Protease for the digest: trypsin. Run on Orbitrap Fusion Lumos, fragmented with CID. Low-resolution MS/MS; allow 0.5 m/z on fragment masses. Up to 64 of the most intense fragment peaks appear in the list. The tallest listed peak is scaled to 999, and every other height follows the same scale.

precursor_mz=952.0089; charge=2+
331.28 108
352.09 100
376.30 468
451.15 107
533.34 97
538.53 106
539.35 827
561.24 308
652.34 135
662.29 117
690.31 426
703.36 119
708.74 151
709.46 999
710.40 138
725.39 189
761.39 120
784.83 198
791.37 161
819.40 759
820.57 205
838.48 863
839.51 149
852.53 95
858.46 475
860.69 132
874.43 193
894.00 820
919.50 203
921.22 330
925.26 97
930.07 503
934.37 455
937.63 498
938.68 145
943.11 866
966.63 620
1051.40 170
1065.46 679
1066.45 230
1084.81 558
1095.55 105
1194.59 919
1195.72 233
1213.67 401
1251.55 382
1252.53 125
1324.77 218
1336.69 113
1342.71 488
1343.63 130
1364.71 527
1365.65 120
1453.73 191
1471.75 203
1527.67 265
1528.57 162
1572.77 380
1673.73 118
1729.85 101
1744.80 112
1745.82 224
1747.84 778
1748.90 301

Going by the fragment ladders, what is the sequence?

The precursor, m/z 952.0089 with charge state 2+, has neutral mass 1902.003 Da.

y ladder, starting at 19.018 for water plus a proton, read from the C-terminus:
y1 376.30: +357.28 = K(+229.16)
y2 539.35: +163.05 = Y
y3 652.34: +112.99 = L/I
y4 709.46: +57.12 = G
y5 838.48: +129.02 = E
y6 937.63: +99.15 = V
y7 1084.81: +147.18 = F
y8 1213.67: +128.86 = E
y9 1342.71: +129.04 = E
y10 1471.75: +129.04 = E
y11 1572.77: +101.02 = T
From the last y ion up to MH+: 330.24 = T with the terminal +229.16

We read the b series from the N-terminus, starting from a proton (1.007):
b1 331.28: +330.27 = T with the terminal +229.16
b3 561.24: +229.96 = possibly D + D, or E + T, or M + V (order not shown)
b4 690.31: +129.07 = E
b5 819.40: +129.09 = E
b7 1065.46: +246.06 = possibly D + M, or F + V, or M(+15.99) + V (order not shown)
b8 1194.59: +129.13 = E
b9 1251.55: +56.96 = G
b10 1364.71: +113.16 = L/I
b11 1527.67: +162.96 = Y
Delta mass, final b ion to full peptide (MH+ minus water): 357.33 = K(+229.16)

Peptide: (tmt)-TTEEEFVEGIYK(tmt) | calculated mass: 1902.003 Da. These steps cannot tell L from I.

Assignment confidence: 99%
Ions assigned: 331.28: b1, 376.30: y1, 533.34: a3, 539.35: y2, 561.24: b3, 652.34: y3, 662.29: a4, 690.31: b4, 709.46: y4, 710.40: y4 isotope, 791.37: a5, 819.40: b5, 820.57: b5 isotope, 838.48: y5, 839.51: y5 isotope, 919.50: y6-H2O, 937.63: y6, 938.68: y6 isotope, 943.11: p-H2O 2+, 1065.46: b7, 1066.45: b7 isotope, 1084.81: y7, 1194.59: b8, 1195.72: b8 isotope, 1213.67: y8, 1251.55: b9, 1252.53: b9 isotope, 1324.77: y9-H2O, 1336.69: a10, 1342.71: y9, 1343.63: y9 isotope, 1364.71: b10, 1365.65: b10 isotope, 1453.73: y10-H2O, 1471.75: y10, 1527.67: b11, 1528.57: b11 isotope, 1572.77: y11